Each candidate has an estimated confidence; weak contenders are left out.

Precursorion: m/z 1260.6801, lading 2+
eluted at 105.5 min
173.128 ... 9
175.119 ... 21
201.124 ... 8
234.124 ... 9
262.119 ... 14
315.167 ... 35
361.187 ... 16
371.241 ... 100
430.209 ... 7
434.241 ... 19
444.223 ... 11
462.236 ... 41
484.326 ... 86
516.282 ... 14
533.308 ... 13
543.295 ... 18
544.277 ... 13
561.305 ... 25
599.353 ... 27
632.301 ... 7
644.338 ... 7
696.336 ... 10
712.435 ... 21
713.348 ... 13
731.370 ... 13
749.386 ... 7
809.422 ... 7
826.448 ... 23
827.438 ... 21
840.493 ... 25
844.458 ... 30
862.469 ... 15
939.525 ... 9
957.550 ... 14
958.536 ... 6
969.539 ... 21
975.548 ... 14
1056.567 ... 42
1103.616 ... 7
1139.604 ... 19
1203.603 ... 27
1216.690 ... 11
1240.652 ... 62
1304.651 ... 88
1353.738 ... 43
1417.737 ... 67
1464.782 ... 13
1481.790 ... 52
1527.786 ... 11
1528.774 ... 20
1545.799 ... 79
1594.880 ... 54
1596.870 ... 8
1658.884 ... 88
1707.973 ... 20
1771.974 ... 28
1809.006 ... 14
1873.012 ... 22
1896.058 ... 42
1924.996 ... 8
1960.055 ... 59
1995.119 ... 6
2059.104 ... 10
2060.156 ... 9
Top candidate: SLNFVSTLLQITM[Oxidation]SEQLDLPVR - 0.99
Calculated mass: 2519.3305 Da | Bonds covered: 19 of 21 | Protein match: Importin-7 (IPO7, O95373) | Precursor neutral mass: 2519.346 Da
Fragment ions: a(2) (173.13); y(1) (175.12); b(2) (201.12); internal NF-28 (234.12); internal NF (262.12); b(3) (315.17); internal NFV (361.19); y(3) (371.24); a(4) (434.24); b(4)-18 (444.22); b(4) (462.24); y(4) (484.33); a(5) (533.31); b(5)-18 (543.30); b(5)-17 (544.28); b(5) (561.31); y(5) (599.35); y(6) (712.44); b(7)-18 (731.37); b(7) (749.39); y(7) (840.49); b(8)-18 (844.46); b(8) (862.47); b(9)-18 (957.55); b(9)-17 (958.54); y(8) (969.54); b(9) (975.55); y(9) (1056.57); b(10) (1103.62); y(10)-64 (1139.60); y(10) (1203.60); b(11) (1216.69); y(11)-64 (1240.65); y(11) (1304.65); y(12)-64 (1353.74); y(12) (1417.74); b(13) (1464.78); y(13)-64 (1481.79); y(13)-18 (1527.79); y(13)-17 (1528.77); y(13) (1545.80); y(14)-64 (1594.88); y(14) (1658.88); y(15)-64 (1707.97); y(15) (1771.97); y(16)-64 (1809.01); y(16) (1873.01); y(17)-64 (1896.06); y(17) (1960.06); y(18)-64 (1995.12); y(18) (2059.10)

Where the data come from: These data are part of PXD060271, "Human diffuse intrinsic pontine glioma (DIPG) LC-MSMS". The specimen is from Homo sapiens. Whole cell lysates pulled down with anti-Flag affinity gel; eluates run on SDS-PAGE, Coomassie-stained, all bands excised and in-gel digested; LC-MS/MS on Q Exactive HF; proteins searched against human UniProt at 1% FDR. Digestion was done with trypsin. These are HCD spectra acquired on Q Exactive HF.